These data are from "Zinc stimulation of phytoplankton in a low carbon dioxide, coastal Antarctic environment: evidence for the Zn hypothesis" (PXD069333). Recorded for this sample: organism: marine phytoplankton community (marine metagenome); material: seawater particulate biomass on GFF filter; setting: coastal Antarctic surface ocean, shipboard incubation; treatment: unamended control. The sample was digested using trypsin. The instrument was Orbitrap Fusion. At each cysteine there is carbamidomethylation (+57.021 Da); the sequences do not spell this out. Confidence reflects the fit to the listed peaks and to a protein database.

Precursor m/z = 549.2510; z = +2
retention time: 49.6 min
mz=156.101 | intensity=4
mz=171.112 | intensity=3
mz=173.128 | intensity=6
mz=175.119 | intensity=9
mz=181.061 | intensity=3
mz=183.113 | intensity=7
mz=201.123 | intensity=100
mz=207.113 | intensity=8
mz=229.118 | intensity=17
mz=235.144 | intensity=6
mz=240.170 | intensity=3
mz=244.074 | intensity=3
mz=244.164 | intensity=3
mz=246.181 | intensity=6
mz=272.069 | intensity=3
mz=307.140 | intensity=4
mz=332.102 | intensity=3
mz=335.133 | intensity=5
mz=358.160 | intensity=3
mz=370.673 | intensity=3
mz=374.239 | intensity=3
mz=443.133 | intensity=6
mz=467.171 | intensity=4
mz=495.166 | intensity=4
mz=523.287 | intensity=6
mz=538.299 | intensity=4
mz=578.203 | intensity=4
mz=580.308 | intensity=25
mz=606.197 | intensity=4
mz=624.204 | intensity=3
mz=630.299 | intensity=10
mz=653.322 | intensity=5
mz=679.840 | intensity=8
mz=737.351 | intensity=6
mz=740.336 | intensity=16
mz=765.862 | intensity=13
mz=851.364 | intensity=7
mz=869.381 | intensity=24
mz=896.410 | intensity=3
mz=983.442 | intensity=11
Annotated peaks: a(2) at 201.123, b(2) at 229.118, y(2) at 246.181, int(CGGG) at 332.102, int(GGGY) at 335.133, b(3) at 358.160, y(7)(2+) at 370.673, y(5) at 523.287, y(6) at 580.308, y(7) at 740.336, y(8)-18 at 851.364, y(8) at 869.381
Likeliest peptide: DIECGGGYVK
Estimated confidence: 99%
Next best: none
Chemical formula: C46H72N12O17S
Error: +1.4 ppm
Cleavages seen: 5 of 9
Neutral mass: 1096.487 Da
Order not shown by the fragments: D1-I2, G6-Y8, V9-K10